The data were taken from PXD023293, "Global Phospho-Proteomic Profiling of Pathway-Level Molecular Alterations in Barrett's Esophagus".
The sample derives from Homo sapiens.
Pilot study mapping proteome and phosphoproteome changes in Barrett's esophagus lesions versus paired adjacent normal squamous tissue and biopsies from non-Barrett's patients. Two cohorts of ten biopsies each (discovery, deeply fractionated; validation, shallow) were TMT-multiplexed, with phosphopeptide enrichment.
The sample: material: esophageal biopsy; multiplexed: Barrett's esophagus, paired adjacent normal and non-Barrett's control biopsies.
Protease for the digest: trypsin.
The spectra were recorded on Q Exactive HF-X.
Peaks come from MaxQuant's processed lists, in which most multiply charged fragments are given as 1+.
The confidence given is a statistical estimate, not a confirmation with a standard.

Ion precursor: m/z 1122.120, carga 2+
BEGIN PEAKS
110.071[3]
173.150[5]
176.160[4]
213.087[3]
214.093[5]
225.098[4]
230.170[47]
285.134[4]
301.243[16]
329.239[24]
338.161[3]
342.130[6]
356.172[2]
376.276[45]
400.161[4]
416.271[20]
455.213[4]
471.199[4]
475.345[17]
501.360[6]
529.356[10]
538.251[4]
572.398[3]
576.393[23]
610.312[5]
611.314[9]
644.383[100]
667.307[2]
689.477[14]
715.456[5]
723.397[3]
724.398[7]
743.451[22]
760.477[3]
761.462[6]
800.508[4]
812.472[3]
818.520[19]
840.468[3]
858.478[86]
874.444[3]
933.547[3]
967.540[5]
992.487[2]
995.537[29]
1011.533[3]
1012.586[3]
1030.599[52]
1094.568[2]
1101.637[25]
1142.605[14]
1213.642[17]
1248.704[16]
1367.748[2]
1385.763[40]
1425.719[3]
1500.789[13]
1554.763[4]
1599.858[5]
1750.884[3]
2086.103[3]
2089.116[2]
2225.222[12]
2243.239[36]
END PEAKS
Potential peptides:
* (tmt)-VSLDVN(deam)HFAPDELTVK(tmt) - 0.99
Modified residues: a TMT 6/10/11-plex tag on the N-terminus, deamidation on N6 and a TMT 6/10/11-plex tag on K16
Molecular formula: C96[13C]8H165N21[15N]2O31
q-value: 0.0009
Taxon: Homo sapiens
Precursor neutral mass: 2242.225 Da
Matched peaks: 110.07 [imm H], 213.09 [int PD], 230.17 [whole tag], 285.13 [int HF], 301.24 [a1], 329.24 [b1], 342.13 [int PDE], 356.17 [int HFA], 376.28 [y1], 400.16 [int N(deam)HF], 416.27 [b2], 455.21 [int PDEL], 471.20 [int N(deam)HFA], 475.35 [y2], 501.36 [a3], 529.36 [b3], 576.39 [y3], 644.38 [b4], 689.48 [y4], 715.46 [a5], 743.45 [b5], 800.51 [y5-H2O], 818.52 [y5], 840.47 [b6-H2O], 858.48 [b6], 933.55 [y6], 967.54 [a7], 995.54 [b7], 1012.59 [y7-H2O], 1030.60 [y7], 1101.64 [y8], 1142.61 [b8], 1213.64 [b9], 1248.70 [y9], 1367.75 [y10-H2O], 1385.76 [y10], 1425.72 [b11], 1500.79 [y11], 1554.76 [b12], 1599.86 [y12], 1750.88 [b14-H2O], 2243.24 [parent]